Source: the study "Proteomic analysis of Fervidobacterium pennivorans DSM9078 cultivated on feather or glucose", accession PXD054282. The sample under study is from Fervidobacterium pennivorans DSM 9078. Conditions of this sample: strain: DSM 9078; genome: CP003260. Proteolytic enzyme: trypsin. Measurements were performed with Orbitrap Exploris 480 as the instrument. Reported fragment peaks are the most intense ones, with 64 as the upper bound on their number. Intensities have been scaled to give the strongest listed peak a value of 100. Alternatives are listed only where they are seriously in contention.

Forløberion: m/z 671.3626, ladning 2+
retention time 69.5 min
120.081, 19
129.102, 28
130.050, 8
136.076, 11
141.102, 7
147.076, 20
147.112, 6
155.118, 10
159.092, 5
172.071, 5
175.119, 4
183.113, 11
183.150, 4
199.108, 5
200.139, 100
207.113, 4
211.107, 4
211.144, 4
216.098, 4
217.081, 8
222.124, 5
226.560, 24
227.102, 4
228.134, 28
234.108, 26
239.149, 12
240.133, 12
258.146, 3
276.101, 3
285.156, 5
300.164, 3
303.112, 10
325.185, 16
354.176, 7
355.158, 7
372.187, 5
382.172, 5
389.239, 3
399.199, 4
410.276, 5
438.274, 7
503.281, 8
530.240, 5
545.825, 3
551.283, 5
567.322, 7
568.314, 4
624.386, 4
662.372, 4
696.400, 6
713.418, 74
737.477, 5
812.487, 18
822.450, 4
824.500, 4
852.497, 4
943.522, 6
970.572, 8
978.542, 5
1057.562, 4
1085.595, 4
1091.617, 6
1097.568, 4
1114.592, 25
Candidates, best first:
#1 NIGNMVPLNIEK (99%)
Molecular formula: C58H100N16O18S | Calculated monoisotopic mass: 1340.7122 Da | Intensity explained: 56% | Backbone bonds with an ion: 8 of 11 | Taxon: Fervidobacterium pennivorans | Measured neutral mass: 1340.711 Da | Specificity: one end was not made by the enzyme | Stretches of unproven order: N1-I2, P7-L8, I10-E11
Annotation: 147.112 [y1+] | 389.239 [y3+] | 503.281 [y4+] | 713.418 [y6+] | 812.487 [y7+] | 943.522 [y8+] | 1057.562 [y9+] | 1114.592 [y10+] | 228.134 [b2+] | 285.156 [b3+] | 399.199 [b4+] | 530.240 [b5+] | 129.102 [y1-H2O+] | 258.146 [y2-H2O+] | 1097.568 [y10-NH3+] | 211.107 [b2-NH3+] | 382.172 [b4-NH3+] | 200.139 [a2+] | 172.071 [internal GN] | 183.150 [internal PL-CO] | 211.144 [internal PL] | 303.112 [internal GNM] | 325.185 [internal PLN] | 438.274 [internal PLNI]